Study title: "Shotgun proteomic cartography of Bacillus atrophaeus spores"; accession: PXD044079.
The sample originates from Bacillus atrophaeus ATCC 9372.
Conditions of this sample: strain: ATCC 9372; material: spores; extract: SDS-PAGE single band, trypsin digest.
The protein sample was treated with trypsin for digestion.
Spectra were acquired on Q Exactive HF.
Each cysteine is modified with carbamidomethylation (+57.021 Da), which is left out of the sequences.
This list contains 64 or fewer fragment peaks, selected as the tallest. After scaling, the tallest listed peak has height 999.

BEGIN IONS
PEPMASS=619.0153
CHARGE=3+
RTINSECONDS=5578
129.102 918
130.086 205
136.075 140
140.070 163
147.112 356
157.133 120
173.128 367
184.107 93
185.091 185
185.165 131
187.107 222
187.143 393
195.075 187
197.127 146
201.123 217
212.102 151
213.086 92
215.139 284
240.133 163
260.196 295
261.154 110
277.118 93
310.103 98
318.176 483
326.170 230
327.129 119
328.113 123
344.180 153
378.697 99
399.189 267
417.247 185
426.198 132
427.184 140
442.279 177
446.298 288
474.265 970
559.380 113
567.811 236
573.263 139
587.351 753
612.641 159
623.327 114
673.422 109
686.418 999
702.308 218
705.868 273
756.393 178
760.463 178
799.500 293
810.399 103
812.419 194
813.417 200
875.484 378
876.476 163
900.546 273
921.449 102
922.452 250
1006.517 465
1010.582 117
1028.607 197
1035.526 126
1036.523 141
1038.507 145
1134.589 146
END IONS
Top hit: ITEIANNAGATIVIGVGGGK [very strong, 99%]
Molecular formula: C80H139N23O27; Monoisotopic mass: 1854.0211 Da; Error: +1.6 ppm; Bond coverage: 13 of 19; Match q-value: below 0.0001; Source protein: Glycerol dehydrogenase (gldA, A0ABM5LTC0); Residues: 111-130; Precursor neutral mass: 1854.024 Da; Stretches of unproven order: I1-T2, I4-N7, G9-A10
Marked peaks: y1-H2O at 129.102; y1-NH3 at 130.086; y1 at 147.112; y2-NH3 at 187.107; a2 at 187.143; b2-H2O at 197.127; b2 at 215.139; y3 at 261.154; y4 at 318.176; b3-H2O at 326.170; b3 at 344.180; y5 at 417.247; y6 at 474.265; y7 at 587.351; y8 at 686.418; b7 at 756.393; y9 at 799.500; b8-NH3 at 810.399; y10 at 900.546; y12 at 1028.607
Another precursor seems to contribute: QTDVFEKMDSNISVLK/3 at m/z 618.65, with y2 at 260.196; y4 at 446.298; y5 at 559.380; y6 at 673.422; y8 at 875.484; y9 at 1006.517